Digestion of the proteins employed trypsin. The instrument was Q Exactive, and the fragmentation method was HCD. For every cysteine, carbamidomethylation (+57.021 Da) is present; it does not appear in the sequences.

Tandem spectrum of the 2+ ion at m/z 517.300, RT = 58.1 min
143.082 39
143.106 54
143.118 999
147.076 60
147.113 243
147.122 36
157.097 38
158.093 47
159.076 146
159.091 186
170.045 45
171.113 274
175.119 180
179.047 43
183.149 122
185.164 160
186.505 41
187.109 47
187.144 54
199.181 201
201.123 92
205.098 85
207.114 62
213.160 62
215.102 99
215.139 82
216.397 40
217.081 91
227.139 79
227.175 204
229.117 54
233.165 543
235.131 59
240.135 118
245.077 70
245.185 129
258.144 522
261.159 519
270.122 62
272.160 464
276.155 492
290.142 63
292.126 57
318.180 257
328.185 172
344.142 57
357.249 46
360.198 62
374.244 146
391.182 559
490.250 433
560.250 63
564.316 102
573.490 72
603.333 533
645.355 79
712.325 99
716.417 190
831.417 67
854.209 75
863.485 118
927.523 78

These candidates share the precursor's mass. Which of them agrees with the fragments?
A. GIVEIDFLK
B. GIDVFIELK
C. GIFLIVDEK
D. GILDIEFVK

Final answer: C, GIFLIVDEK.

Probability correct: 0.99
Fragment ions:
m/z 143.118: a2
m/z 147.113: y1
m/z 171.113: b2
m/z 185.164: internal IV-CO
m/z 187.109: internal VD-CO
m/z 199.181: internal LI-CO
m/z 213.160: internal IV
m/z 215.102: internal VD
m/z 217.081: internal DE-CO
m/z 227.175: internal LI
m/z 233.165: internal IF-CO
m/z 245.077: internal DE
m/z 258.144: y2-H2O
m/z 261.159: internal IF
m/z 276.155: y2
m/z 318.180: b3
m/z 328.185: internal IVD
m/z 344.142: internal VDE
m/z 374.244: internal IFL
m/z 391.182: y3
m/z 490.250: y4
m/z 603.333: y5
m/z 716.417: y6
m/z 863.485: y7